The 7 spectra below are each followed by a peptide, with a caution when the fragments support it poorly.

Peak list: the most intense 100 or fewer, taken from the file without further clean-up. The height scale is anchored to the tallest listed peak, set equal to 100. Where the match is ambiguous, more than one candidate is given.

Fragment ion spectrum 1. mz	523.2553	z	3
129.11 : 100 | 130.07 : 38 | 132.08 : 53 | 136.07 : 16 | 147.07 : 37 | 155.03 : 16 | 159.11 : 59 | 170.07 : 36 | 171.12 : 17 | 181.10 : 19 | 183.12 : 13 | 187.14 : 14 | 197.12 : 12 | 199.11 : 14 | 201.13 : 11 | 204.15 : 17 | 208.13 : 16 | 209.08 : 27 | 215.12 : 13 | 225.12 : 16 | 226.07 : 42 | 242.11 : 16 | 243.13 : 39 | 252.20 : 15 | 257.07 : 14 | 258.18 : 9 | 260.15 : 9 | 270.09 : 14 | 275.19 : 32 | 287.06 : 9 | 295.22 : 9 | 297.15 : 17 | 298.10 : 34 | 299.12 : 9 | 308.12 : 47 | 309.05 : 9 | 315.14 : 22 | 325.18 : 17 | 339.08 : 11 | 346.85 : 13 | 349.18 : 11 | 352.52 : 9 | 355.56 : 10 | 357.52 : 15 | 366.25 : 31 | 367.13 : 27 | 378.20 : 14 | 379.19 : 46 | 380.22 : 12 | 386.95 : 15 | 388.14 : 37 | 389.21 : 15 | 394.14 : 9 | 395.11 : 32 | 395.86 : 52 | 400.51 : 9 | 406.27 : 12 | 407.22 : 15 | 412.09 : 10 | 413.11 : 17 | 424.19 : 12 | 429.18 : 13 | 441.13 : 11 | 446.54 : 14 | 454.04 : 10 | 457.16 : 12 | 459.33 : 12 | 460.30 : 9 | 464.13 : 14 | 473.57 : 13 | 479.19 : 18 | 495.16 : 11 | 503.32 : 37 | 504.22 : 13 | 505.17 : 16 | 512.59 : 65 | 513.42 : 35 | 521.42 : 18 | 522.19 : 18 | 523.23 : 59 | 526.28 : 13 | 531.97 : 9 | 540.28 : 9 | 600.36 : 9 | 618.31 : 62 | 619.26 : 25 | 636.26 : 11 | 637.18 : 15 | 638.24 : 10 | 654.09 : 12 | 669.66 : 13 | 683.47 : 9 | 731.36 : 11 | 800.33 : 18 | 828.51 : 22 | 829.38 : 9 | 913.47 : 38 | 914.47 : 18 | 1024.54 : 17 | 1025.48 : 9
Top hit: NQWQLS(+79.97)LDDLKK
Confidence: 99%
Molecular formula: C66H107N18O24P; Monoisotopic mass: 1566.7443 Da; Share of listed intensity explained: 28%; Stretches of unproven order: N1-Q2, Q4-S6
Fragment annotation:
129.11: y1-H2O+
618.31: y5+
159.11: immonium W
226.07: b2-NH3+
243.13: b2+
503.32: y4+
147.07: y1+
388.14: y3+
275.19: y2+
366.25: y6++
619.26: y5+ isotope
225.12: b2-H2O+
504.22: y4+ isotope
215.12: a2+
429.18: b3+
731.36: y6+
412.09: b3-NH3+
600.36: y5-H2O+

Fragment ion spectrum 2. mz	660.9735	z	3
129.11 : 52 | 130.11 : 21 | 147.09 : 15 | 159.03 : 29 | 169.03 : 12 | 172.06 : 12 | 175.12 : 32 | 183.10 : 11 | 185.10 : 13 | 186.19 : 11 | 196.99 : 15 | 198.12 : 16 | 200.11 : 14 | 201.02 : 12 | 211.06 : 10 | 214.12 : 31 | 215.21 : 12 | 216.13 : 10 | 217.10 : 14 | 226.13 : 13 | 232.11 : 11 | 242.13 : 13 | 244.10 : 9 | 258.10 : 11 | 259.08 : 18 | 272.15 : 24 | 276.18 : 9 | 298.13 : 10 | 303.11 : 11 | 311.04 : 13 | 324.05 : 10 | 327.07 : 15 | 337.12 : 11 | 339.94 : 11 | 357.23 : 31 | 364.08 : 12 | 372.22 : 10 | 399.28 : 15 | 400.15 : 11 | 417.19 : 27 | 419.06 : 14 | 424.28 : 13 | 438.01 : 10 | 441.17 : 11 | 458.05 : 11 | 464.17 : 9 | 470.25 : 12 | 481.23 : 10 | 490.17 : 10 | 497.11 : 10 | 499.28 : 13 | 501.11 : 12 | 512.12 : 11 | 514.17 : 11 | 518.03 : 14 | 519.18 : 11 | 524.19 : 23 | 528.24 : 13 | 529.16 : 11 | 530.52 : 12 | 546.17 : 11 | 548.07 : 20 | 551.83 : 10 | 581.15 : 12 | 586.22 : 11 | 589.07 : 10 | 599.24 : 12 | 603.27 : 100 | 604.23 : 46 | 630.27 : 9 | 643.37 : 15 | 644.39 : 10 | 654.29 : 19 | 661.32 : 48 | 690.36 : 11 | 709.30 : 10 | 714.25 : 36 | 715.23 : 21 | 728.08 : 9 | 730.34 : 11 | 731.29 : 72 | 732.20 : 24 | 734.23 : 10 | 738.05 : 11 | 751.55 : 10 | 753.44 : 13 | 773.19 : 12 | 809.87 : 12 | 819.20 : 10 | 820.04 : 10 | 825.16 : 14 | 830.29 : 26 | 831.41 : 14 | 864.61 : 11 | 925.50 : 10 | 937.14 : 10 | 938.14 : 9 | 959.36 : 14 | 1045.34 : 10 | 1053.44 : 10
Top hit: VNLKS(+79.97)PSSEEVQGENAGR
Confidence: 70%
Other contenders: VNLKSPSS(+79.97)EEVQGENAGR (15%); VNLKSPS(+79.97)SEEVQGENAGR (10%)
The fragments leave the site open.
Fragment annotation (best match):
603.27: y6+
731.29: y7+
604.23: y6+ isotope
714.25: y7-NH3+
175.12: y1+
214.12: b2+
417.19: y4+
830.29: y8+
732.20: y7+ isotope
715.23: y7-NH3+ isotope
327.07: b3+
959.36: y9+
831.41: y8+ isotope
528.24: y5-H2O+
303.11: y3+
546.17: y5+
586.22: y6-NH3+
232.11: y2+
1053.44: b10-H3PO4+

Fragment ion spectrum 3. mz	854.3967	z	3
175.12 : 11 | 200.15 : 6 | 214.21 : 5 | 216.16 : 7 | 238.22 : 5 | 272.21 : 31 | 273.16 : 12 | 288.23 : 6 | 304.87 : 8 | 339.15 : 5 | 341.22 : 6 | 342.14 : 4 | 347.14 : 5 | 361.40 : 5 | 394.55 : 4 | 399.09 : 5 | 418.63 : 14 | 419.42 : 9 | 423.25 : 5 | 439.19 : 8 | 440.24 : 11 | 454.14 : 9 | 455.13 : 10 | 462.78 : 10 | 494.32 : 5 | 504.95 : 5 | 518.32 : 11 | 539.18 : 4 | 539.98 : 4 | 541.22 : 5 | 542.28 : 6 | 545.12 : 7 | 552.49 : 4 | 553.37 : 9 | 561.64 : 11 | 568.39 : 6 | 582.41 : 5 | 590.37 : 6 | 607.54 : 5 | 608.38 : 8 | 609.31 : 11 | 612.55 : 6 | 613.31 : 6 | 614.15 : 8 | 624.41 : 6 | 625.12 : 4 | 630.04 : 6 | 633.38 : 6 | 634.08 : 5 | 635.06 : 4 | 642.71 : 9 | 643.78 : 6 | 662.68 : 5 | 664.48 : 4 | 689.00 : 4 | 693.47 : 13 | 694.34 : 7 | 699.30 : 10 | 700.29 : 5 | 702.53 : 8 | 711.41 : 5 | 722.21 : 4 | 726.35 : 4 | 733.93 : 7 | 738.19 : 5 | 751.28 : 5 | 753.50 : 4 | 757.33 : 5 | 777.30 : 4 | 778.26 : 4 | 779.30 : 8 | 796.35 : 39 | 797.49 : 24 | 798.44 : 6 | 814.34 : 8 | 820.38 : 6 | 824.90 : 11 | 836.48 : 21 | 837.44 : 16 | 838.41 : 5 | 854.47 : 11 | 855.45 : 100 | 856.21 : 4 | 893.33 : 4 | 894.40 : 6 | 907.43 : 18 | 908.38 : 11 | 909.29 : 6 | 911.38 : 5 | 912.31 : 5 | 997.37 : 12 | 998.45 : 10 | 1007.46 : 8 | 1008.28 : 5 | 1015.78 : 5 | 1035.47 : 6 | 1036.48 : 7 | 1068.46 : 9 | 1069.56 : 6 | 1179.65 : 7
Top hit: REHANIDAQSGSQASNPS(+79.97)ATVSPR as its M+1 isotope
Confidence: 90%
Molecular formula: C99H163N36O42P; Monoisotopic mass: 2559.1463 Da; Share of listed intensity explained: 26%; Stretches of unproven order: R1-H3, S10-G11, Q13-N16, P17-S22
Fragment annotation:
796.35: b23+++ or y8-H3PO4+
272.21: y2+
836.48: b7+
907.43: b8+
418.63: b7++
175.12: y1+
908.38: b8+ isotope
518.32: b9++ or b15+++
608.38: b5+
304.87: b5++
1179.65: b11+
1035.47: b9+
542.28: y5-NH3+
894.40: y8+
341.22: y3-H2O+
423.25: b3+
494.32: b4+
361.40: b6++
634.08: b12++

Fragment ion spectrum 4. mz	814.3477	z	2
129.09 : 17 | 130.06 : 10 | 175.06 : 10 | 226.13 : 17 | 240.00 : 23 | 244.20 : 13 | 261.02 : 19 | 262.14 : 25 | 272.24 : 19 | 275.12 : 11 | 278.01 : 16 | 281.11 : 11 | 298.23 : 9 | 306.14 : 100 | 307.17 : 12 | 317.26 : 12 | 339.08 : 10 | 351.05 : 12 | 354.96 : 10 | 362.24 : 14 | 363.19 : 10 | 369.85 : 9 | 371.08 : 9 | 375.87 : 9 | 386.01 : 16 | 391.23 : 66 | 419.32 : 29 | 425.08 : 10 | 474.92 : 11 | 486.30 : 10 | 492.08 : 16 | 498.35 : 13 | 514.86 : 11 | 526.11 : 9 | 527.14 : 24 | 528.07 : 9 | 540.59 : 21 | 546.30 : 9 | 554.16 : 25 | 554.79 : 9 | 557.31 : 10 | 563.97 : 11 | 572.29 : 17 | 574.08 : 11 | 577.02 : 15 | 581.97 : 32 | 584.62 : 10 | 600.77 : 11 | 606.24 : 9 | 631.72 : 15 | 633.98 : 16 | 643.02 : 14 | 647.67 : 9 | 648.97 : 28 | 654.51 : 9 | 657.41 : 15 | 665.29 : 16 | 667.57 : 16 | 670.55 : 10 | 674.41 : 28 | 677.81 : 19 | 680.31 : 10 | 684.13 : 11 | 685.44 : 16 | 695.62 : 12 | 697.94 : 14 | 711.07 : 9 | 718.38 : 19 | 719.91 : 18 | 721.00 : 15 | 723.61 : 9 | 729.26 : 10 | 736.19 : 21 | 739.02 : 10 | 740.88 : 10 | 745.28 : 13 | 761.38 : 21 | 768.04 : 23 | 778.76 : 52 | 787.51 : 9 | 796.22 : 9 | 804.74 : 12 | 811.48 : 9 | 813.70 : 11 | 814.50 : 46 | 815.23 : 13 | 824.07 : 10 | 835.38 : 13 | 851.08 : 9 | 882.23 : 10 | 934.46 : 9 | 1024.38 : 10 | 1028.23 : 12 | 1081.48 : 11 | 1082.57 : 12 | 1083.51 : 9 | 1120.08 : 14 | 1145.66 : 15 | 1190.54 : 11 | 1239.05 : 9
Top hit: no reliable match

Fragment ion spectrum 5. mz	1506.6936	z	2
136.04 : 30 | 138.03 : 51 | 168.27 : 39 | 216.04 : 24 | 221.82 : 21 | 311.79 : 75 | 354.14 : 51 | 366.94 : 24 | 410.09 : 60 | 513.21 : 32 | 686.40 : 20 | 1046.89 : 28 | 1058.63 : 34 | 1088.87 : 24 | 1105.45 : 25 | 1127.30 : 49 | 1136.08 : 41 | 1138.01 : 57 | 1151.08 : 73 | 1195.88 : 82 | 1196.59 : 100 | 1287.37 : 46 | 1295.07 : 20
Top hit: unassigned

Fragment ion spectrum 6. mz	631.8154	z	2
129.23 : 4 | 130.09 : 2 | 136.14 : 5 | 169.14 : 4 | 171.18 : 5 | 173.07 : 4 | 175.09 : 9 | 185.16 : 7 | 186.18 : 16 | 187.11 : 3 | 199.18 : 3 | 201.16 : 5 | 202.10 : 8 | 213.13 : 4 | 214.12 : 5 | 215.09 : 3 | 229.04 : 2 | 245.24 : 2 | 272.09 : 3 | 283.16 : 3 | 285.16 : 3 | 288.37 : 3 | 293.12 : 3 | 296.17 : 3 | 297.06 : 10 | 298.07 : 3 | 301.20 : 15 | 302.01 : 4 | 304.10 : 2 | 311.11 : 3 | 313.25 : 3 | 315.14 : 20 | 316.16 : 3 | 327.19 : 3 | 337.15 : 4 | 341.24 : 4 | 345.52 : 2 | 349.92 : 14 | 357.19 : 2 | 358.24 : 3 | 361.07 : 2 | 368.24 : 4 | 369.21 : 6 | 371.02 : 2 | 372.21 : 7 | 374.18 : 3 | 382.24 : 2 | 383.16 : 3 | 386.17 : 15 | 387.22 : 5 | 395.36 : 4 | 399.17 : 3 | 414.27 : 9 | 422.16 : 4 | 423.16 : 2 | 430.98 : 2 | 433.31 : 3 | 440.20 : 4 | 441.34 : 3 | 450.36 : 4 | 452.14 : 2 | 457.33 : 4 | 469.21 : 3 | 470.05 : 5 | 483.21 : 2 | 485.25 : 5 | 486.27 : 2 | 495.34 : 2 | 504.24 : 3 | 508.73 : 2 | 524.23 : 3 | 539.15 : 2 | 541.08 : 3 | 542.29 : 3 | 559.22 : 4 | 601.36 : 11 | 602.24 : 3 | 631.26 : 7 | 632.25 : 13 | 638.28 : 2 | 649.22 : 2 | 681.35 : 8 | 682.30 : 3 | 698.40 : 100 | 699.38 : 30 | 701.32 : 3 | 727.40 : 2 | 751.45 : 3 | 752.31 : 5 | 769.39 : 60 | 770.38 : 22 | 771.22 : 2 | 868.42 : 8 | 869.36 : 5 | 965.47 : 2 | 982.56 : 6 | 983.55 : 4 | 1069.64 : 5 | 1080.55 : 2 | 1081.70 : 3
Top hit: LS(+79.97)NVAPPCILR
Confidence: 99%
Molecular formula: C52H92N15O17PS; Monoisotopic mass: 1261.6254 Da; Share of listed intensity explained: 48%; Stretches of unproven order: L1-S2, C8-L10
Fragment annotation:
698.40: y6+
769.39: y7+
699.38: y6+ isotope
770.38: y7+ isotope
301.20: y5++
349.92: y6++
601.36: y5+
297.06: b3-H3PO4+
175.09: y1+
868.42: y8+
681.35: y6-NH3+
982.56: y9+
869.36: y8+ isotope
983.55: y9+ isotope
682.30: y6-NH3+ isotope
602.24: y5+ isotope
504.24: y4+
965.47: y9-NH3+

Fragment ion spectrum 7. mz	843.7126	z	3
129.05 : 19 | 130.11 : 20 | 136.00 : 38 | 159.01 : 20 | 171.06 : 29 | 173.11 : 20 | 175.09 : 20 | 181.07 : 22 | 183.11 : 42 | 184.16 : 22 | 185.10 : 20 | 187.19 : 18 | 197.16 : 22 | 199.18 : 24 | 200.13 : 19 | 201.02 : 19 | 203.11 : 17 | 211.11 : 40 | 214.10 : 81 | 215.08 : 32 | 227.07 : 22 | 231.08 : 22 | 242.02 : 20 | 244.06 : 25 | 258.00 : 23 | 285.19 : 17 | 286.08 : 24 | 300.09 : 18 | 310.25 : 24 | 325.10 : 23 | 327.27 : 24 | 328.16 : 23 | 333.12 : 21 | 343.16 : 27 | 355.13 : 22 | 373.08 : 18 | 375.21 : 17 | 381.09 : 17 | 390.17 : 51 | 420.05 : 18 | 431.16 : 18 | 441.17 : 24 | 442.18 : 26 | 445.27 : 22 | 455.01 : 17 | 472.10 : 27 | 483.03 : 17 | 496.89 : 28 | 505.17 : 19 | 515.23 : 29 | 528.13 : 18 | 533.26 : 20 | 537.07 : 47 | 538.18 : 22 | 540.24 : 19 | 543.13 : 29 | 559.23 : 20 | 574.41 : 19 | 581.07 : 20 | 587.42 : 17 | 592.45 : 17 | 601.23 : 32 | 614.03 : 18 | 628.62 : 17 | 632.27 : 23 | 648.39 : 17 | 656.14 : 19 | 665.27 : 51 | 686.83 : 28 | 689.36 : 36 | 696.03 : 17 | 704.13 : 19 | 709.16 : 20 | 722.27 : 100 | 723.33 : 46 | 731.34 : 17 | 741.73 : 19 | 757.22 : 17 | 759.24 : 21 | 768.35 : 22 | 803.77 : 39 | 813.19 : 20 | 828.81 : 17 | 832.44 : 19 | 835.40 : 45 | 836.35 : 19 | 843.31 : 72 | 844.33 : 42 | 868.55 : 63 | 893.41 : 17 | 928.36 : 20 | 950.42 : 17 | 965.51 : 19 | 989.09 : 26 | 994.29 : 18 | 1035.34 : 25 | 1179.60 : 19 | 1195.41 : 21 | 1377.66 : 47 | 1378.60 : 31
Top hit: no reliable match

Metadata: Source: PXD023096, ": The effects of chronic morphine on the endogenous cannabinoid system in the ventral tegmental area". Sample source (organism): Rattus norvegicus. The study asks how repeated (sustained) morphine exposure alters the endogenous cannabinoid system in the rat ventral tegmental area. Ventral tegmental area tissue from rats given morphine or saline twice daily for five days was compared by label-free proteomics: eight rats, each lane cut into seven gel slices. Run on Orbitrap Fusion Lumos. The fragment scans are low resolution (about ±0.5 m/z).